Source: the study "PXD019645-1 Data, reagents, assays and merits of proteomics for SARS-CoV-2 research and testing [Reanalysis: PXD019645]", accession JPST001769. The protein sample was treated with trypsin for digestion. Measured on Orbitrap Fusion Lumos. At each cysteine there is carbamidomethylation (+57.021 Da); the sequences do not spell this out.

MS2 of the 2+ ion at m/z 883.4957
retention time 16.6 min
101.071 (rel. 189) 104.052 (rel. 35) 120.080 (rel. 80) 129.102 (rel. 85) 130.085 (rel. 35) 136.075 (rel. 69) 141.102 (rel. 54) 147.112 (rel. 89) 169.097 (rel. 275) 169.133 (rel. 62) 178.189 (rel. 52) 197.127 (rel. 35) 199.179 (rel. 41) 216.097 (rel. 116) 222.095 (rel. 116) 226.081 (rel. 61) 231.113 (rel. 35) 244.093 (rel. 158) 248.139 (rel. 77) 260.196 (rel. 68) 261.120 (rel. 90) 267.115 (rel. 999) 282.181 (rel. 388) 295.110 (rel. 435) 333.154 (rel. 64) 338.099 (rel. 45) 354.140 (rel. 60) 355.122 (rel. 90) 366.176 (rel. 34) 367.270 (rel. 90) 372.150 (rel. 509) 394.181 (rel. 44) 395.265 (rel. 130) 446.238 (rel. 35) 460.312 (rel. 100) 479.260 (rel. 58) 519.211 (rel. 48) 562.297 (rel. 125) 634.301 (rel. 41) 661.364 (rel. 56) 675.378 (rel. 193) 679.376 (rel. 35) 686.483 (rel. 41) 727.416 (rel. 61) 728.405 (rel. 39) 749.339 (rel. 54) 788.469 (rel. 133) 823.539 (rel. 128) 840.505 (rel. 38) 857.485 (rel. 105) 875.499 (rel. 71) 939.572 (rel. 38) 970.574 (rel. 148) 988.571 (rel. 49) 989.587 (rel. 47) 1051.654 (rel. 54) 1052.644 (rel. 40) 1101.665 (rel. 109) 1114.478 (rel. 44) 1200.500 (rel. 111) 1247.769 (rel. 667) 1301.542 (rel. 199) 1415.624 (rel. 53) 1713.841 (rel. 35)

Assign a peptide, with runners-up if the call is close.
NEQFPVLDHLLSIIK (firm, 99%)

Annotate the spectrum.
147.112 y_1; 260.196 y_2; 460.312 y_4; 686.483 y_6; 823.539 y_7; 1051.654 y_9; 1247.769 y_11; 244.093 b_2; 372.150 b_3; 129.102 y_1-18; 130.085 y_1-17; 226.081 b_2-18; 354.140 b_3-18; 355.122 b_3-17; 216.097 a_2; 366.176 int. LDH; 479.260 int. LDHL; 562.297 int. PVLDH; 675.378 int. PVLDHL; 101.071 imm(Q); 120.080 imm(F)

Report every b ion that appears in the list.
b2 and b3.

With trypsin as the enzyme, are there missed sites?
Missed sites: 0.